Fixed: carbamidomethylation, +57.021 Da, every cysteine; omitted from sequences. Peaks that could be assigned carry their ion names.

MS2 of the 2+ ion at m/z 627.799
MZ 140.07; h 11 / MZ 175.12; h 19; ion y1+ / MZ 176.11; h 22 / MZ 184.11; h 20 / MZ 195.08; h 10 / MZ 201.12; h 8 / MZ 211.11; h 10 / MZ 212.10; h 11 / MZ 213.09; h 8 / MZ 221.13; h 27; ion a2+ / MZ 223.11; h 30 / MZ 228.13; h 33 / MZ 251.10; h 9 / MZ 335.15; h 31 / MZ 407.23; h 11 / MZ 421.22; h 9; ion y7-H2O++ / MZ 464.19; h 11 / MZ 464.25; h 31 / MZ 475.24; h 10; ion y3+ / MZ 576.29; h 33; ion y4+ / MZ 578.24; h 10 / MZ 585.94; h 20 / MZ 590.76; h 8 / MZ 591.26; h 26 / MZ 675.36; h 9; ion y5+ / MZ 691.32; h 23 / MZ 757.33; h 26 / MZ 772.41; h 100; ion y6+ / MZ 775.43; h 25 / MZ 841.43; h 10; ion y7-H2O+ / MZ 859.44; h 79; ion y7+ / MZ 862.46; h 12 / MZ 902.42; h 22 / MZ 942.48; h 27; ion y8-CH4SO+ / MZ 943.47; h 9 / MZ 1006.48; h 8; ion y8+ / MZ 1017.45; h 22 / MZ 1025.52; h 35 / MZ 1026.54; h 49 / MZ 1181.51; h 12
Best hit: FTM[+15.9949]SPVTNWR
Chance of being right: 0.99
Formula: C56H83N15O16S; Cleavages seen: 7 of 9; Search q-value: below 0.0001; Source protein: Asparaginase (B9G79_06840, A0A1Z3N788); Taxon: Bdellovibrio bacteriovorus; Observed mass: 1253.583 Da; Residues the ladder does not order: F1-T2, N8-W9

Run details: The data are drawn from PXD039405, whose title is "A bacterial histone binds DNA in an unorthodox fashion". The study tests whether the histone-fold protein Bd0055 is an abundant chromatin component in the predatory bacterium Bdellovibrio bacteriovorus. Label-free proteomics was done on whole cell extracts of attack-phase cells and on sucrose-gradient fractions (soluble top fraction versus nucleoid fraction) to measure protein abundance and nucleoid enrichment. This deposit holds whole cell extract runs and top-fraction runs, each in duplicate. Conditions of this sample: organism: Bdellovibrio bacteriovorus; material: cells; extract: whole cell extract; method: Q Exactive, HCD, 120 min gradient. Digestion enzyme: trypsin. Fragment ions were generated by HCD.